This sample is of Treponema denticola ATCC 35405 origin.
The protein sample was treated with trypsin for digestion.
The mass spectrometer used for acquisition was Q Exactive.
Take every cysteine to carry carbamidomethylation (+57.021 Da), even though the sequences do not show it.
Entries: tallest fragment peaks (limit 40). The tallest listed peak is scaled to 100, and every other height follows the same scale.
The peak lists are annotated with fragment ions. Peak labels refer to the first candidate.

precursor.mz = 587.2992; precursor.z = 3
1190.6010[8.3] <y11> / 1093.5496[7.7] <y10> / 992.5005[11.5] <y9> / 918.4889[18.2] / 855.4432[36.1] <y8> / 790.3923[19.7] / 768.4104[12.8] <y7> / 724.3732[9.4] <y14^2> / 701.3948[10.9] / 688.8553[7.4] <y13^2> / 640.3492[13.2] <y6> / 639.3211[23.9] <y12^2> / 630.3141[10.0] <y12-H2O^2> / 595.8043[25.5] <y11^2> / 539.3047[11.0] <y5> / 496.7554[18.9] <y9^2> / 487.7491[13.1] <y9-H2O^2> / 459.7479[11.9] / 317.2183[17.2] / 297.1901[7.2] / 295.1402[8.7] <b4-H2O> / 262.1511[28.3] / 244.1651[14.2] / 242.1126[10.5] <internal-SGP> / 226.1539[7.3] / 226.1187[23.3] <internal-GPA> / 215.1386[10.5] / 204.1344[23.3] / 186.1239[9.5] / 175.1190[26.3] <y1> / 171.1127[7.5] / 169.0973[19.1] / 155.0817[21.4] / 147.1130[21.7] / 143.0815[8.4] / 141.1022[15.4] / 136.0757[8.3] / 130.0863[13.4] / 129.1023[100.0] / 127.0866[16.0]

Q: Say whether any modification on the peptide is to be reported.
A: No.

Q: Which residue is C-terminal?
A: Residue: arginine (R).

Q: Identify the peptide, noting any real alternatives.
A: ASGPAVSPTHSQTGGLHR (near certain, 99%)

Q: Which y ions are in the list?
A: y1, y5, y6, y7, y8, y9, y10, y11, y12, y13 and y14.

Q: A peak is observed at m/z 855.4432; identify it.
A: m/z 855.4432 is assigned as y8, that is, the last 8 residues (SQTGGLHR), charge 1+.

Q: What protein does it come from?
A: ABC transporter, ATP-binding protein (TDE_1403, Q73MV4), residues 339 to 356.

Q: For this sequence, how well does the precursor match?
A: With a calculated m/z of 587.2993, the error comes to -0.2 ppm.